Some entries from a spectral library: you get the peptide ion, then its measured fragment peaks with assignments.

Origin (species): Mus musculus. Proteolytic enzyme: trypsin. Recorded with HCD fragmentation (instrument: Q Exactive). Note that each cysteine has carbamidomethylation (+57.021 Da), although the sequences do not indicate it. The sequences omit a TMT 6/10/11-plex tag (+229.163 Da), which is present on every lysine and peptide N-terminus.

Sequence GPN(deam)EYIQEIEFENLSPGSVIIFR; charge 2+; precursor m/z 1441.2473
110.0713 26
120.0809 203 imm F
124.1295 25
136.0757 54 imm Y
138.4937 26
143.8922 25
155.0812 58 int. PG
157.1088 50 y1-H2O
158.0922 47 y1-NH3
167.0815 39 int. SP-H2O
175.1186 182 y1
185.0918 29 int. SP
186.1530 33
188.1593 39
190.0973 41
203.5244 30
213.0873 92 int. PN(deam)
224.1025 133 int. SPG-H2O
230.1700 571 cleaved tag
242.1129 33 int. SPG
249.1237 37
259.1961 96 a1
265.8500 24
287.1919 252 b1
292.4310 29
294.1447 29
295.1758 49
305.1609 55 y2-NH3
313.1859 39
318.7992 30
323.1712 41
324.2292 26
337.1695 27
341.1818 36 int. PGSV
342.1294 38 int. PN(deam)E
345.6342 26
369.2246 41
376.2750 61
400.0796 27
401.2709 53
426.2705 30
427.2866 99
435.2709 31 y3
443.4833 31
454.2664 41 int. PGSVI
499.2709 999 b3
512.1946 25
600.3188 113 a4
604.9745 27
628.3126 455 b4
655.3805 25
763.3820 173 a5
791.3748 255 b5
877.4653 41
888.5317 109 y8
904.4600 176 b6
921.4860 40
925.0671 29
1014.4951 43
1032.5133 99 b7
1161.5580 58 b8
1187.1929 31
1366.8330 29
1372.3191 30
1403.6798 45 b10
1444.2188 37
1479.8043 39
1518.0664 31
1608.8329 34
1847.8468 36
How sure: secure, 98%

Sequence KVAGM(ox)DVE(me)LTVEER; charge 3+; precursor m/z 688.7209
102.0555 49 imm E
110.0720 83
112.0875 49 imm R-NH3
115.0871 25
116.0711 158
136.0761 52
158.0926 107 y1-NH3
158.1363 25
173.1290 44
173.1499 51
175.1194 508 y1
175.1568 45
176.1602 95
186.1534 53
188.1603 89
201.1236 50
230.1706 941 cleaved tag
241.0824 27
247.1971 50
248.1817 60
259.0929 22
269.1248 58
280.2207 198
287.1360 54 y2-NH3
294.2180 226 b1^2
304.1620 436 y2
315.2598 105
329.7549 346
343.2547 183
343.7518 171 b2^2
365.2744 99
376.2763 307
379.2703 142 b3^2
398.1678 28
407.7814 127 b4^2
412.2778 23
430.2837 134
432.3118 46
435.8069 25
449.8032 56
463.3088 67
470.8009 24
471.3253 21
479.8086 186
501.3617 60
505.3199 84
506.3159 65
506.8143 999
506.8464 29
516.8071 28
529.3575 68
531.3018 27
532.2739 47 y4
538.8140 135 b6^2
542.8510 44
550.3392 23
556.3487 244
587.4281 23 b1
588.3488 53 b7^2
588.8480 61 b7^2 isotope
613.8784 21
614.3786 25
616.3508 29
627.8776 307
628.4254 38
633.3210 116 y5
633.3781 163
659.8779 94 b8^2
667.3867 392 precursor-CH4SO^3
684.4229 89
712.9330 27
725.9380 203
743.4492 123
746.4028 94 y6
748.4081 27
758.4410 54
848.4763 52
856.4943 24
857.5024 44
885.9916 23
889.4630 104 y7
900.4845 25
914.5104 26
921.5125 56
922.0140 115
922.5138 197
957.4864 23
958.4956 25
988.5339 174 y8
1001.5621 36
1012.6210 45 b6-CH4SO
1034.5768 92
1103.5535 24 y9
1111.6851 22 b7-CH4SO
1218.6904 51
1219.6947 62
1221.7014 81
1243.6195 53 y11-CH4SO
1314.6537 71 y12-CH4SO
1414.7206 24
How sure: probable, 90%

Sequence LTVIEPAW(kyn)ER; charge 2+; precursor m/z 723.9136
102.0556 47 imm E
110.0717 29
112.0874 36 imm R-NH3
115.0870 20
116.0712 43
134.0274 21
136.0759 21
141.1025 49 int. PA-CO
146.0603 91
154.0613 16
157.1089 19 y1-H2O
158.0928 64 y1-NH3
163.0868 26
169.0975 73 int. PA
173.1288 18 int. TV-CO
173.1501 24
174.0553 126
175.1193 382 y1
175.1566 24
176.1599 35
178.0536 232
186.1241 62
186.1532 70
188.1601 85
201.1234 35 int. TV
229.1672 24
229.1863 25
230.1706 999 cleaved tag
243.1341 17 int. IE
257.0926 36
262.1191 48 int. AW(kyn)
269.1249 28
285.0874 40
287.1358 24 y2-NH3
304.1619 46 y2
315.2598 273 a1
320.1248 25 int. W(kyn)E
325.1147 17
343.2549 330 b1
359.1720 86 int. PAW(kyn)
372.2814 17
376.2765 99
400.2766 77
408.2739 81
416.3084 40 a2
426.2921 66 b2-H2O
428.2845 28
442.1731 75
444.3029 314 b2
459.1993 18
463.8045 34
470.2040 16
471.3529 28
477.2099 162 y3-NH3
488.2144 58 int. EPAW(kyn)
489.3609 29
494.2383 17 y3
497.3657 17
499.3457 54
508.3332 25
514.3273 33
515.3762 81 a3
525.3611 88 b3-H2O
528.3257 78
539.3401 19
543.3715 331 b3
578.8488 34
592.8463 121
602.2946 30
628.2736 16
628.4593 26 a4
645.3001 93 y5-NH3
656.4555 244 b4
660.4258 71
662.3265 502 y5
714.9086 23 precursor-H2O^2
757.5020 41 a5
773.3594 15 y6-H2O
774.3572 16
775.4523 24
785.4985 285 b5
791.3685 31 y6
814.5272 28
828.5038 26
882.5502 24 b6
904.4535 82 y7
953.5942 18 b7
970.6108 18
1003.5222 54 y8
1055.6395 20
1061.5509 16
1104.5730 108 y9
1185.6868 22
1217.6544 18
1218.6555 25
1272.6774 17
1288.6957 44
1289.6919 100
1291.6979 106
1292.7043 110
How sure: probable, 90%

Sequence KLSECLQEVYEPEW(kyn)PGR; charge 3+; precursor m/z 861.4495
101.0714 64 imm Q
102.0556 65 imm E
110.0717 77
112.0874 48 imm R-NH3
115.0870 49
116.0711 47
136.0759 412 imm Y
146.0603 144
155.0815 61 int. PG
158.0926 86 y1-NH3
172.1083 103
174.0552 187
175.1192 330 y1
176.1600 49
183.1131 49
186.1529 43
188.1598 65
199.1080 96 int. EP-CO
227.1028 170 int. EP
230.1705 713 cleaved tag
235.1442 57
240.0981 53 int. QE-H2O
241.0823 57
242.1501 41 int. LQ
244.1293 147
246.1276 42
247.1968 46
258.1088 75 int. QE
265.1185 49 int. YE-CO
269.1613 108
272.1718 88
280.2205 120
293.1134 55 int. YE
294.2179 138 b1^2
302.1138 44
312.1671 261 y3-NH3
329.1934 414 y3
336.7621 101
350.7603 102 b2^2
376.2760 244
380.2784 103
394.2761 160 b3^2
417.1775 176 int. PEW(kyn)
444.8001 289
458.2997 40
458.7975 457 b4^2
467.2044 50
482.3166 49
489.3605 71
493.3084 254
502.2415 611 y4-NH3
519.2680 375 y4
524.3143 56
524.8154 809
536.3540 44
538.3115 65
538.8129 953 b5^2
549.8513 68
581.3575 351
587.4283 193 b1
594.8589 42
595.3549 391 b6^2
603.4055 55
603.8682 319
645.3864 255
648.3096 58 y5
658.8831 53
659.3843 891 b7^2
700.5145 60 b2
701.3932 68
701.9067 70
702.4067 73
709.9081 152
715.3951 118 b8-NH3^2
715.8956 133 b8-NH3^2 isotope
723.4028 43
723.9053 876 b8^2
745.3630 999 y6
759.4482 57
764.9268 44 b9-NH3^2
773.4410 138 b9^2
787.5477 58 b3
854.9720 49 b10^2
856.3871 68
874.4043 122 y7
916.5872 126 b4
919.4935 39 b11^2
920.4954 44
985.6101 83
1037.4696 389 y8
1048.6244 59 a5
1076.6178 70 b5
1136.5372 169 y9
1161.7073 47 a6
1189.7009 52 b6
1214.1155 41
1265.5829 105 y10
1266.5900 108 y10 isotope
1377.6244 56
1446.7972 46 b8
How sure: probable, 90%

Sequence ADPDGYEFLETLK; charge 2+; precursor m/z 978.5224
100.1035 11
120.0810 41 imm F
136.0756 41 imm Y
167.0813 16
173.1494 25
175.1189 10
175.1563 17
176.1595 31
185.0920 20 int. DP-CO
186.1529 38
188.1595 61
193.0973 11
213.0869 45 int. DP
230.1700 539 cleaved tag
243.1336 11 int. LE
248.1806 16
270.1082 26 int. PDG
273.2121 137 a1
296.1234 13
301.2070 207 b1
318.2336 37
319.2177 16
326.1708 12
329.2383 11
344.2490 104
376.2753 273 y1
387.1661 11
405.1762 18
415.2317 17
416.2337 999 b2
433.1707 13 int. PDGY
489.3593 129 y2
512.3038 12
556.3300 19
562.2139 19 int. PDGYE
575.2861 12
590.4069 122 y3
616.3472 13
628.3135 206 b4
685.3346 34 b5
701.4408 15 y4-H2O
719.4490 61 y4
730.3914 15
820.4022 31 a6
832.5347 40 y5
848.3979 31 b6
949.4453 12
980.6081 30
1108.6412 15 y7
1124.5115 17 b8
1125.5085 21 b8 isotope
1237.5931 13 b9
1328.7286 37 y9
1329.7297 42 y9 isotope
1366.6355 13 b10
1367.6396 18 b10 isotope
1540.8082 42 y11
1541.8108 58 y11 isotope
1800.9089 11
How sure: secure, 99%